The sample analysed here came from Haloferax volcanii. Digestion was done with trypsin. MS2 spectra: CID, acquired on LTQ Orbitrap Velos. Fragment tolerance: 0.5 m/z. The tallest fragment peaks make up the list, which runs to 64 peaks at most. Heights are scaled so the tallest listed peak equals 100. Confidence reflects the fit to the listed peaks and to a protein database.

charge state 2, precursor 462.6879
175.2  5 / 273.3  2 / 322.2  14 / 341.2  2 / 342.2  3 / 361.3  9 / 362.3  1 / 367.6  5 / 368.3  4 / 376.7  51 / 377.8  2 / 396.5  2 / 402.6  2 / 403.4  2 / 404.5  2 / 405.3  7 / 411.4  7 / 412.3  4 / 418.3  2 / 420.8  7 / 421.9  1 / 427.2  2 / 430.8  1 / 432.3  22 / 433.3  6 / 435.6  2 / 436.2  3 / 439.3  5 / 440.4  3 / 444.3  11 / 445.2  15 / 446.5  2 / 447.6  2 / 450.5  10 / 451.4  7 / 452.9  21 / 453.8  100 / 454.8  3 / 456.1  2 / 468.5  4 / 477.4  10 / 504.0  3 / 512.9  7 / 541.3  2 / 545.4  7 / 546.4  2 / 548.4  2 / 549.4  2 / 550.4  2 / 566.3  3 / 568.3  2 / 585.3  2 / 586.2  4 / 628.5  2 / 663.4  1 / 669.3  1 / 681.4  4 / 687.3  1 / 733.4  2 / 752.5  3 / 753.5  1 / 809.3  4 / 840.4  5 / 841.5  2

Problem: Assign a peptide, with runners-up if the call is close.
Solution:
1. QDDDEFR, probability 0.98

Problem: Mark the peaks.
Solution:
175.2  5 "y1" / 273.3  2 "unknown" / 322.2  14 "y2" / 341.2  2 "unknown" / 342.2  3 "b3-NH3" / 361.3  9 "unknown" / 362.3  1 "unknown" / 367.6  5 "unknown" / 368.3  4 "unknown" / 376.7  51 "unknown" / 377.8  2 "unknown" / 396.5  2 "unknown" / 402.6  2 "unknown" / 403.4  2 "unknown" / 404.5  2 "unknown" / 405.3  7 "unknown" / 411.4  7 "unknown" / 412.3  4 "unknown" / 418.3  2 "unknown" / 420.8  7 "unknown" / 421.9  1 "unknown" / 427.2  2 "unknown" / 430.8  1 "unknown" / 432.3  22 "unknown" / 433.3  6 "unknown" / 435.6  2 "unknown" / 436.2  3 "unknown" / 439.3  5 "unknown" / 440.4  3 "unknown" / 444.3  11 "unknown" / 445.2  15 "unknown" / 446.5  2 "unknown" / 447.6  2 "unknown" / 450.5  10 "unknown" / 451.4  7 "unknown" / 452.9  21 "unknown" / 453.8  100 "p-H2O++" / 454.8  3 "unknown" / 456.1  2 "b4-H2O" / 468.5  4 "unknown" / 477.4  10 "unknown" / 504.0  3 "unknown" / 512.9  7 "unknown" / 541.3  2 "unknown" / 545.4  7 "unknown" / 546.4  2 "unknown" / 548.4  2 "y4-H2O" / 549.4  2 "unknown" / 550.4  2 "unknown" / 566.3  3 "y4" / 568.3  2 "unknown" / 585.3  2 "unknown" / 586.2  4 "b5-NH3" / 628.5  2 "unknown" / 663.4  1 "unknown" / 669.3  1 "unknown" / 681.4  4 "y5" / 687.3  1 "unknown" / 733.4  2 "unknown" / 752.5  3 "unknown" / 753.5  1 "unknown" / 809.3  4 "unknown" / 840.4  5 "unknown" / 841.5  2 "unknown"

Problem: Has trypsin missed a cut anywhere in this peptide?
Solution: No.

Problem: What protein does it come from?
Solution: Basic amino acid ABC transporter substrate-binding protein (JK351_13415, A0A8T5C4B6), residues 265 to 271.